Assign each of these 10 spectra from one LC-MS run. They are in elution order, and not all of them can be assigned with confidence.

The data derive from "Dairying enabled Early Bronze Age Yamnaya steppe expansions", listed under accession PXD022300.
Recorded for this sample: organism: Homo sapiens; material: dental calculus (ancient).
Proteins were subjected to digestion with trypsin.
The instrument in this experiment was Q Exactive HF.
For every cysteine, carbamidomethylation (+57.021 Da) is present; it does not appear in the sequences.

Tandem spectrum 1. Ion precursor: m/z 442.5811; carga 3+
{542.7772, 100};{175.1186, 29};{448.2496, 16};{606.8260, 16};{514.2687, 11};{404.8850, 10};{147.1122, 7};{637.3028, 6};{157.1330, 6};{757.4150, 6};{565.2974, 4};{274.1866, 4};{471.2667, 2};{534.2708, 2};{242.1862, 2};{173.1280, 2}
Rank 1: IKGPGPGRDSSVR, probability 98%
Elemental formula: C55H96N20O18
Calculated monoisotopic mass: 1324.7211 Da
Residues the ladder does not order: P4-D9
Peaks accounted for:
{542.7772, 100} "y11²⁺";{175.1186, 29} "y1";{448.2496, 16} "y4";{606.8260, 16} "y12²⁺";{514.2687, 11} "y10²⁺";{404.8850, 10} "y12³⁺";{147.1122, 7} "none";{637.3028, 6} "none";{157.1330, 6} "none";{757.4150, 6} "none";{565.2974, 4} "none";{274.1866, 4} "y2";{471.2667, 2} "none";{534.2708, 2} "y11-NH3²⁺";{242.1862, 2} "b2";{173.1280, 2} "none"

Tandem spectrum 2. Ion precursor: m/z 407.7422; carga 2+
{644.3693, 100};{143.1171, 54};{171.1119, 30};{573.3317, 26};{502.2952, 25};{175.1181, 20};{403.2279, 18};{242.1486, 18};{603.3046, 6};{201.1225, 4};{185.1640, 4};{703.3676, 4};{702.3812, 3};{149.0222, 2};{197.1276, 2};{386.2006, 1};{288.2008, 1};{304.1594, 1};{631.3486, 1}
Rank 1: AVAAVVER, probability 95%
Elemental formula: C35H63N11O11
Calculated monoisotopic mass: 813.4709 Da
Residues the ladder does not order: A1-V2
Peaks accounted for:
{644.3693, 100} "y6";{143.1171, 54} "a2";{171.1119, 30} "b2";{573.3317, 26} "y5";{502.2952, 25} "y4";{175.1181, 20} "y1";{403.2279, 18} "y3";{242.1486, 18} "b3";{603.3046, 6} "none";{201.1225, 4} "none";{185.1640, 4} "none";{703.3676, 4} "none";{702.3812, 3} "none";{149.0222, 2} "none";{197.1276, 2} "none";{386.2006, 1} "y3-NH3";{288.2008, 1} "none";{304.1594, 1} "y2";{631.3486, 1} "none"

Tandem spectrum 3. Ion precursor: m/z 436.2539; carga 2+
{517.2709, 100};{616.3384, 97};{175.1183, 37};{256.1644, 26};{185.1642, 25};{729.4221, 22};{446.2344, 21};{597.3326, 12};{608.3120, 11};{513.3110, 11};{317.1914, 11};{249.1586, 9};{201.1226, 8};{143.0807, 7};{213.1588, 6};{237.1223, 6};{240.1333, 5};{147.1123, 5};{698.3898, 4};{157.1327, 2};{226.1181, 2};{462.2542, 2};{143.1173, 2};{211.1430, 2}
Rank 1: AAIVAEAAR, probability 95%
Elemental formula: C37H66N12O12
Calculated monoisotopic mass: 870.4923 Da
Residues the ladder does not order: none
Peaks accounted for:
{517.2709, 100} "y5";{616.3384, 97} "y6";{175.1183, 37} "y1";{256.1644, 26} "b3";{185.1642, 25} "internal IV-CO";{729.4221, 22} "y7";{446.2344, 21} "y4";{597.3326, 12} "none";{608.3120, 11} "none";{513.3110, 11} "none";{317.1914, 11} "y3";{249.1586, 9} "none";{201.1226, 8} "none";{143.0807, 7} "b2";{213.1588, 6} "internal IV";{237.1223, 6} "none";{240.1333, 5} "none";{147.1123, 5} "none";{698.3898, 4} "none";{157.1327, 2} "none";{226.1181, 2} "none";{462.2542, 2} "none";{143.1173, 2} "none";{211.1430, 2} "none"

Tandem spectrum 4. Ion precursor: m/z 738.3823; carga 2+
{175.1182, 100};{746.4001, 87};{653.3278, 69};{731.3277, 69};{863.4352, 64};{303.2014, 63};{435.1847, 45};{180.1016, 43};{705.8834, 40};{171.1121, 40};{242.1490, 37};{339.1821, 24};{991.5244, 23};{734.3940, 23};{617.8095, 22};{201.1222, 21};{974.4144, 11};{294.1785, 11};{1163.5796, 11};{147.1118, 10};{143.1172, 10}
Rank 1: AVAAGDKAAAEAQFR, probability 90%
Elemental formula: C63H102N20O21
Calculated monoisotopic mass: 1474.7528 Da
Residues the ladder does not order: A1-V2, G5-D6, A8-F14
Peaks accounted for:
{175.1182, 100} "y1";{746.4001, 87} "none";{653.3278, 69} "y13²⁺";{731.3277, 69} "none";{863.4352, 64} "y8";{303.2014, 63} "none";{435.1847, 45} "none";{180.1016, 43} "none";{705.8834, 40} "none";{171.1121, 40} "b2";{242.1490, 37} "b3";{339.1821, 24} "none";{991.5244, 23} "y9";{734.3940, 23} "none";{617.8095, 22} "y12²⁺";{201.1222, 21} "none";{974.4144, 11} "none";{294.1785, 11} "none";{1163.5796, 11} "y11";{147.1118, 10} "none";{143.1172, 10} "a2"

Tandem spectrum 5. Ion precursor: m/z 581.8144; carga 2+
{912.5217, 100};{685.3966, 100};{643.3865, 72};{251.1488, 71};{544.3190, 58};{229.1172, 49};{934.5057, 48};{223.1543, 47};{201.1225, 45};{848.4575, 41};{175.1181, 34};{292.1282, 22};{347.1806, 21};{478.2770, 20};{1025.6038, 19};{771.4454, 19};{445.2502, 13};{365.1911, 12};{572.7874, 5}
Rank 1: VEYQVVNVGR, probability 99%
Elemental formula: C51H83N15O16
Calculated monoisotopic mass: 1161.6142 Da
Residues the ladder does not order: V1-E2, N7-G9
Peaks accounted for:
{912.5217, 100} "none";{685.3966, 100} "none";{643.3865, 72} "y6";{251.1488, 71} "none";{544.3190, 58} "y5";{229.1172, 49} "b2";{934.5057, 48} "y8";{223.1543, 47} "none";{201.1225, 45} "a2";{848.4575, 41} "none";{175.1181, 34} "y1";{292.1282, 22} "internal YQ";{347.1806, 21} "none";{478.2770, 20} "none";{1025.6038, 19} "none";{771.4454, 19} "y7";{445.2502, 13} "y4";{365.1911, 12} "none";{572.7874, 5} "none"

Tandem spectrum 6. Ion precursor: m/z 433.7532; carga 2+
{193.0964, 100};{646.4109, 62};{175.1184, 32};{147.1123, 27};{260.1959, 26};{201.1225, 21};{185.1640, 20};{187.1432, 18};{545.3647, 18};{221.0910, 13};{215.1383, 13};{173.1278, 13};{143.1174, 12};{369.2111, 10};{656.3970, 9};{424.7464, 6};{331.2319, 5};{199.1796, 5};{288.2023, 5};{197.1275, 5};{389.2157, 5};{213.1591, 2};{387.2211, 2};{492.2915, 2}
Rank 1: GYTLTALK, probability 80%
Peaks accounted for:
{193.0964, 100} "a2";{646.4109, 62} "y6";{175.1184, 32} "none";{147.1123, 27} "y1";{260.1959, 26} "y2";{201.1225, 21} "none";{185.1640, 20} "none";{187.1432, 18} "internal TL-CO";{545.3647, 18} "y5";{221.0910, 13} "b2";{215.1383, 13} "internal TL";{173.1278, 13} "none";{143.1174, 12} "none";{369.2111, 10} "none";{656.3970, 9} "none";{424.7464, 6} "prec-H2O²⁺";{331.2319, 5} "y3";{199.1796, 5} "none";{288.2023, 5} "none";{197.1275, 5} "internal TL-H2O";{389.2157, 5} "none";{213.1591, 2} "none";{387.2211, 2} "internal TLTA";{492.2915, 2} "none"

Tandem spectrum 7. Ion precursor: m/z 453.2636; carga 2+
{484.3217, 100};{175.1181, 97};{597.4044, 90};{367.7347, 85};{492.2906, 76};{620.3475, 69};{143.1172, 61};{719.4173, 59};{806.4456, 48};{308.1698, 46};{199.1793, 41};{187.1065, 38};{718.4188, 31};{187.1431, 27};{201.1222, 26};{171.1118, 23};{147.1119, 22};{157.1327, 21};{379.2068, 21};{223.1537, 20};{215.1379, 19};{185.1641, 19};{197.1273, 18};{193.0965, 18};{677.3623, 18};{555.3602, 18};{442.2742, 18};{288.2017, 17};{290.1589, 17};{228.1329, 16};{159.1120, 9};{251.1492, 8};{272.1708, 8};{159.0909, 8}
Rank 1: VSVQIFGR, probability 98%
Elemental formula: C41H68N12O11
Calculated monoisotopic mass: 904.5131 Da
Residues the ladder does not order: F6-G7
Peaks accounted for:
{484.3217, 100} "none";{175.1181, 97} "y1";{597.4044, 90} "none";{367.7347, 85} "none";{492.2906, 76} "y4";{620.3475, 69} "y5";{143.1172, 61} "none";{719.4173, 59} "y6";{806.4456, 48} "y7";{308.1698, 46} "none";{199.1793, 41} "none";{187.1065, 38} "b2";{718.4188, 31} "none";{187.1431, 27} "none";{201.1222, 26} "none";{171.1118, 23} "none";{147.1119, 22} "none";{157.1327, 21} "none";{379.2068, 21} "y3";{223.1537, 20} "none";{215.1379, 19} "none";{185.1641, 19} "none";{197.1273, 18} "none";{193.0965, 18} "none";{677.3623, 18} "none";{555.3602, 18} "none";{442.2742, 18} "none";{288.2017, 17} "none";{290.1589, 17} "none";{228.1329, 16} "none";{159.1120, 9} "a2";{251.1492, 8} "none";{272.1708, 8} "none";{159.0909, 8} "none"

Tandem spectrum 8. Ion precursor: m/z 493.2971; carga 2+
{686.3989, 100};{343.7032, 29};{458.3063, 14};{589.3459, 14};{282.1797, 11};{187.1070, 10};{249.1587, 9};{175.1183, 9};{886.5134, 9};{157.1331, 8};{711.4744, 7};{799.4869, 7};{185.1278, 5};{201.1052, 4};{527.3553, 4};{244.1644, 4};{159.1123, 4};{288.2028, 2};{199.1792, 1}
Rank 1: VSIPMGLLR, probability 99%
Elemental formula: C44H80N12O11S
Calculated monoisotopic mass: 984.5790 Da
Residues the ladder does not order: G6-L7
Peaks accounted for:
{686.3989, 100} "y6";{343.7032, 29} "y6²⁺";{458.3063, 14} "y4";{589.3459, 14} "y5";{282.1797, 11} "b3-H2O";{187.1070, 10} "b2";{249.1587, 9} "none";{175.1183, 9} "y1";{886.5134, 9} "y8";{157.1331, 8} "none";{711.4744, 7} "none";{799.4869, 7} "y7";{185.1278, 5} "none";{201.1052, 4} "none";{527.3553, 4} "none";{244.1644, 4} "none";{159.1123, 4} "a2";{288.2028, 2} "y2";{199.1792, 1} "none"

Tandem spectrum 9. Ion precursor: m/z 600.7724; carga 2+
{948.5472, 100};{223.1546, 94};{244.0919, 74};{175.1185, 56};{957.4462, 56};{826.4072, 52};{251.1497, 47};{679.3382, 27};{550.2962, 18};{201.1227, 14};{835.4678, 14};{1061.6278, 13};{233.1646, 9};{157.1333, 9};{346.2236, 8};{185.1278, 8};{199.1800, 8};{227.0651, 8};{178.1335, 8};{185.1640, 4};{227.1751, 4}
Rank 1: DQMFEFLDR, probability 98%
Elemental formula: C53H77N13O17S
Calculated monoisotopic mass: 1199.5281 Da
Residues the ladder does not order: D1-Q2, F6-D8
Peaks accounted for:
{948.5472, 100} "none";{223.1546, 94} "none";{244.0919, 74} "b2";{175.1185, 56} "y1";{957.4462, 56} "y7";{826.4072, 52} "y6";{251.1497, 47} "none";{679.3382, 27} "y5";{550.2962, 18} "y4";{201.1227, 14} "none";{835.4678, 14} "none";{1061.6278, 13} "none";{233.1646, 9} "none";{157.1333, 9} "none";{346.2236, 8} "none";{185.1278, 8} "none";{199.1800, 8} "none";{227.0651, 8} "b2-NH3";{178.1335, 8} "none";{185.1640, 4} "none";{227.1751, 4} "none"

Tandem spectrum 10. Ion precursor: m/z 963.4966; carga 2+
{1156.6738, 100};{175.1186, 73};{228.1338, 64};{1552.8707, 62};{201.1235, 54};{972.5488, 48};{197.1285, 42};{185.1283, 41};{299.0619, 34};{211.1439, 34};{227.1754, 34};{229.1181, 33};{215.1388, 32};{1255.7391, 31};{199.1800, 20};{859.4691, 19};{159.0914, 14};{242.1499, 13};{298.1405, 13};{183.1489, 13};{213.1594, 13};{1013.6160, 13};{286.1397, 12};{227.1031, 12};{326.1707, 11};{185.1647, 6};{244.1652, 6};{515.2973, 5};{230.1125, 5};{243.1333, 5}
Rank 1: no peptide assigned